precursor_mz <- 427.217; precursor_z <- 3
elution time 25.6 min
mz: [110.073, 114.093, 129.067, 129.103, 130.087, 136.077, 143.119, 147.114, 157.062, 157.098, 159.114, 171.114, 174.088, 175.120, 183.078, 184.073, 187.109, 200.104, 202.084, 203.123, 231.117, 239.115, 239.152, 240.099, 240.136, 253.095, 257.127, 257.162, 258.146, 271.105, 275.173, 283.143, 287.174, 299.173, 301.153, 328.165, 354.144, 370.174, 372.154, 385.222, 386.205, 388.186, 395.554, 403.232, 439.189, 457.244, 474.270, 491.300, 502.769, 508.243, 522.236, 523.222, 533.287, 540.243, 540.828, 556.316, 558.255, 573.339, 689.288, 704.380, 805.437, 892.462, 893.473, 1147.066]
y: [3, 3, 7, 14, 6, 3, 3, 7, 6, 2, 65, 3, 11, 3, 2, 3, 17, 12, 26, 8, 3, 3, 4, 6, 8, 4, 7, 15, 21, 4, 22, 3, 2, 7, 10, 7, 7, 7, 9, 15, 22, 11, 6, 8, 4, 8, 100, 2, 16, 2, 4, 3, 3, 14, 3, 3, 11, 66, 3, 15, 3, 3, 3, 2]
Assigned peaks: [(147.114, "y1 +K"), (275.173, "y2 +Q"), (403.232, "y3 +Q"), (474.270, "y4 +A"), (573.339, "y5 +V"), (287.174, "y5 2+"), (704.380, "y6 +M"), (805.437, "y7 +T"), (892.462, "y8 +S"), (187.109, "b2 +SV"), (301.153, "b3 +N"), (388.186, "b4 +S"), (129.103, "y1-H2O"), (130.087, "y1-NH3"), (257.162, "y2-H2O"), (258.146, "y2-NH3"), (385.222, "y3-H2O"), (386.205, "y3-NH3"), (457.244, "y4-NH3"), (556.316, "y5-NH3"), (283.143, "b3-H2O"), (370.174, "b4-H2O"), (558.255, "b6-H2O"), (159.114, "a2"), (143.119, "int VA-CO"), (171.114, "int VA"), (174.088, "int NS-CO"), (184.073, "int NS-H2O"), (200.104, "int AQ"), (202.084, "int NS"), (203.123, "int MV-CO"), (231.117, "int MV"), (257.127, "int QQ"), (299.173, "int VAQ"), (328.165, "int AQQ"), (893.473, "y8 isotope")]
Plausible peptides:
1. SVNSSTMVAQQK	firm
Explained intensity: 80%; Bonds covered: 10 of 11; From protein: Septin-7 (SEPTIN7, Q16181); Protein's organism: Homo sapiens; Observed mass: 1278.629 Da; Order not fixed by the main ion series: S1-V2

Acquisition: The biological source of the sample is Homo sapiens. The peptides result from digestion with trypsin. Acquired with HCD fragmentation.